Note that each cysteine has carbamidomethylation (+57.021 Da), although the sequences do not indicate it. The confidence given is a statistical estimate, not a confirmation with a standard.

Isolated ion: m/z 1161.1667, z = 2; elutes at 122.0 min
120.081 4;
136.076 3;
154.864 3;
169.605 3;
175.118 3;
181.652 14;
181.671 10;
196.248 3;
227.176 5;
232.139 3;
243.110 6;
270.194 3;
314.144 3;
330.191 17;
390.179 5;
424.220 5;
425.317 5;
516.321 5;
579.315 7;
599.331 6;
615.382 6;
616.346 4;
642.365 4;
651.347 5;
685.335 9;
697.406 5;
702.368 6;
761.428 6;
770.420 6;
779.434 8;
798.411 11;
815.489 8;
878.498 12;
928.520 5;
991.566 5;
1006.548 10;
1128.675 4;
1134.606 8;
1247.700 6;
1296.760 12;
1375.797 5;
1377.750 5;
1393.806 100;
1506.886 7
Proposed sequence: LLFNQAGALPPAALESLVQQLK
Confidence: 0.90
Elemental formula: C107H177N27O30
Calculated mass: 2320.3155 Da
Explained intensity: 54%
Fragment ions: immonium F (120.081) | b2 (227.176) | internal-NQ (243.110) | internal-NQA (314.144) | internal-FNQ (390.179) | y4 (516.321) | internal-PPAALE (579.315) | y5 (615.382) | b5 (616.346) | y13^2+ (697.406) | b8-17 (798.411) | y7 (815.489) | b9 (928.520) | y10 (1128.675) | y12 (1296.760) | y13-18 (1375.797) | y13 (1393.806) | y14 (1506.886)

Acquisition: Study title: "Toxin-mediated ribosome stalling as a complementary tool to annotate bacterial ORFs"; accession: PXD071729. The biological source of the sample is Mycobacterium tuberculosis H37Rv. The digest was prepared with trypsin. Measurements were performed with Orbitrap Eclipse as the instrument.